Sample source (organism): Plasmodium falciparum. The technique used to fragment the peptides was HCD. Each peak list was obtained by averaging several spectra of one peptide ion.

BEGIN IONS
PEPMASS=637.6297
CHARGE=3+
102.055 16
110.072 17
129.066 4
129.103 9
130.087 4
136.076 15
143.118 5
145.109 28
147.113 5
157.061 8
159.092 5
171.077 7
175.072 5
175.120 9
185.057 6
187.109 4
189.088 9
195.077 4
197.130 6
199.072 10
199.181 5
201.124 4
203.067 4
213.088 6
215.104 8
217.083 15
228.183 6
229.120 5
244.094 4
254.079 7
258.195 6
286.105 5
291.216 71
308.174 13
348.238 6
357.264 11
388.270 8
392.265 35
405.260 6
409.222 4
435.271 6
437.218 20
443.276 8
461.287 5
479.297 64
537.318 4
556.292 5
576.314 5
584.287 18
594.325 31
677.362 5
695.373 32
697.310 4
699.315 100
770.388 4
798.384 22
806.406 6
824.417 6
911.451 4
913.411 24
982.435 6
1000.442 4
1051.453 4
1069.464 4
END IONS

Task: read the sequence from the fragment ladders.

For the precursor at m/z 637.6297 in charge state 3+, the neutral mass is 1909.867 Da.

y series from the C-terminal end, starting value H2O + H+ (19.018):
y1 291.216: +272.198 = K(+144.10)
y2 392.265: +101.049 = T
y3 479.297: +87.032 = S
y4 594.325: +115.028 = D
y5 695.373: +101.048 = T
y6 824.417: +129.044 = E
y7 911.451: +87.034 = S
How far from the last y ion to MH+? 999.42 = an open gap

b ladder, starting at 1.007 for a proton, read from the N-terminus:
b1 308.174: +307.167 = Y with the terminal +144.10
b2 437.218: +129.044 = E
b3 584.287: +147.069 = F
b4 699.315: +115.028 = D
b5 798.384: +99.069 = V
b6 913.411: +115.027 = D
b7 1000.442: +87.031 = S

Calculated mass 1909.867 Da; matched peptide (+144.10)-YEFDVDSSETDSTK(+144.10).

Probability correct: 0.99
Peak identities: immonium E = 102.055; immonium Y = 136.076; tag ion = 145.109; int. SS-H2O = 157.061; int. ST-H2O = 171.077; int. SS = 175.072; int. DS-H2O = 185.057; int. DV-CO = 187.109; int. ST = 189.088; int. SE-H2O = 199.072; int. DS = 203.067; int. DV = 215.104; int. SE = 217.083; y1 = 291.216; b1 = 308.174; y2 = 392.265; a2 = 409.222; b2 = 437.218; y3-H2O = 461.287; y3 = 479.297; a3 = 556.292; y4-H2O = 576.314; b3 = 584.287; y4 = 594.325; y5-H2O = 677.362; y5 = 695.373; b4 = 699.315; a5 = 770.388; b5 = 798.384; y6-H2O = 806.406; y6 = 824.417; y7 = 911.451; b6 = 913.411; b7-H2O = 982.435; b7 = 1000.442; b8-H2O = 1069.464